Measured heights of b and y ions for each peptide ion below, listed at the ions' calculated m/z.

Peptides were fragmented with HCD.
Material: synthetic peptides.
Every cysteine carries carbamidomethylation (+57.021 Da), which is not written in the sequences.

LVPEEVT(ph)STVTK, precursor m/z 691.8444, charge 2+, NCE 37
147.113[66] y1, 213.160[37] b2, 248.160[100] y2, 347.229[35] y3, 448.277[31] y4
535.309[67] y5, 585.768[73] y10++, 716.323[9] y6, 815.391[8] y7, 944.434[19] y8
1170.529[25] y10

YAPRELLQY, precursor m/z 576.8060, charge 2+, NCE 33
182.081[60] y1, 235.108[29] b2, 310.140[10] y2, 365.698[7] b6++, 422.240[3] b7++
617.304[13] b5, 730.388[45] b6, 843.472[99] b7, 918.504[100] y7, 971.531[45] b8
989.541[12] y8

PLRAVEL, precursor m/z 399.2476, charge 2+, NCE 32
132.102[79] y1, 211.144[6] b2, 219.645[19] b4++, 261.145[2] y2, 269.179[30] b5++
333.700[29] b6++, 367.245[28] b3, 438.282[51] b4, 537.351[96] b5, 587.351[48] y5
666.393[100] b6, 700.435[81] y6

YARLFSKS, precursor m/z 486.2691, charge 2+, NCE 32
106.050[7] y1, 234.145[15] y2, 235.108[7] b2, 321.177[6] y3, 369.700[2] b6++
391.209[19] b3, 433.748[17] b7++, 504.293[17] b4, 651.361[64] b5, 737.430[7] y6
738.393[100] b6, 808.468[11] y7, 866.488[10] b7

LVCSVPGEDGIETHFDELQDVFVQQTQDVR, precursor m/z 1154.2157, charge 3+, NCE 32
175.119[30] y1, 195.111[4] y3++, 213.160[49] b2, 274.187[89] y2, 373.190[58] b3
389.214[9] y3, 460.222[47] b4, 517.273[9] y4, 559.291[11] b5, 618.321[23] y5
746.379[25] y6, 874.438[49] y7, 973.506[26] y8, 1052.508[4] y17++, 1103.032[4] y18++
1120.575[43] y9, 1167.553[4] y19++, 1219.643[23] y10, 1252.606[15] y21++, 1310.120[4] y22++
1334.670[13] y11, 1403.152[4] y24++, 1451.678[100] y25++, 1462.729[9] y12, 1501.212[4] y26++
1575.812[6] y13, 1624.744[4] y28++, 1704.855[8] y14, 1819.882[8] y15, 1966.950[6] y16

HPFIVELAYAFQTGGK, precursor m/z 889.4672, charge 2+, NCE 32
147.113[8] y1, 204.134[11] y2, 235.119[100] b2, 261.156[25] y3, 362.203[38] y4
382.187[8] b3, 454.255[4] b8++, 490.262[14] y5, 495.271[6] b4, 535.787[2] b9++
594.340[3] b5, 637.330[21] y6, 708.367[17] y7, 723.382[4] b6, 820.938[2] y15++
836.466[5] b7, 871.431[21] y8, 907.504[11] b8, 942.468[17] y9, 1055.552[10] y10
1070.567[4] b9, 1141.604[6] b10, 1184.595[11] y11, 1283.663[13] y12, 1288.672[3] b11
1396.747[10] y13, 1543.816[8] y14, 1640.868[4] y15

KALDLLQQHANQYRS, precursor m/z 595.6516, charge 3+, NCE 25
200.139[13] b2, 262.151[2] y2, 313.223[5] b3, 327.713[1] b6++, 391.742[2] b7++
425.214[4] y3, 428.250[11] b4, 438.210[13] y7++, 502.239[4] y8++, 524.301[19] b9++
541.334[7] b5, 553.273[4] y4, 559.819[13] b10++, 566.268[9] y9++, 616.841[4] b11++
622.810[19] y10++, 654.419[7] b6, 667.316[18] y5, 679.352[33] y11++, 680.870[3] b12++
736.866[31] y12++, 738.353[32] y6, 762.402[2] b13++, 782.477[4] b7, 793.408[70] y13++
828.926[100] y14++, 875.412[14] y7, 910.536[7] b8, 1003.470[5] y8, 1131.529[3] y9
1244.613[2] y10

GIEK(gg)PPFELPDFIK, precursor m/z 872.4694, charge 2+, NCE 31
147.113[3] y1, 171.113[6] b2, 260.197[2] y2, 300.155[6] b3, 407.265[3] y3
542.293[28] b4, 601.826[20] y10++, 619.345[19] y5, 639.346[3] b5, 722.895[7] y11++
732.429[6] y6, 861.472[4] y7, 883.467[1] b7, 1008.540[2] y8, 1105.593[13] y9
1125.594[2] b9, 1202.646[100] y10, 1444.783[2] y11

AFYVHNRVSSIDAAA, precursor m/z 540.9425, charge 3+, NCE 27
161.092[11] y2, 219.113[3] b2, 382.176[5] b3, 481.245[1] b4, 537.778[3] b9++
581.294[9] b10++, 618.303[2] b5, 637.836[5] b11++, 695.349[96] b12++, 730.868[100] b13++
766.386[28] b14++